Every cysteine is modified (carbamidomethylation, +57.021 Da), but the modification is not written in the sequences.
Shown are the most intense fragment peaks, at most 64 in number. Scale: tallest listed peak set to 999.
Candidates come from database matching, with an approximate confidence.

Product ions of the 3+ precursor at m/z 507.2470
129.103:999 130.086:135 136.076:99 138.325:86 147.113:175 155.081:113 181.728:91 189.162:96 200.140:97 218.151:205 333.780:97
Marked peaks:
147.113  y1 +K
218.151  y2 +A
129.103  y1-H2O
130.086  y1-NH3
200.140  y2-H2O
Candidate peptides:
#1 KDPQVAFEEEEAK 0.60
Observed mass: 1518.719 Da

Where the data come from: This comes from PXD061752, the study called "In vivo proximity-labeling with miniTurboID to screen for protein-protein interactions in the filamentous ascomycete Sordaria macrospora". The biological material was derived from Sordaria macrospora. Sample details: material: mycelium, biotin affinity-enriched proteins; medium: Biomalt maize medium. The sample was digested using trypsin. MS instrument: Q Exactive HF. The peak lists were processed by MaxQuant, which moves fragments of known charge to their 1+ m/z.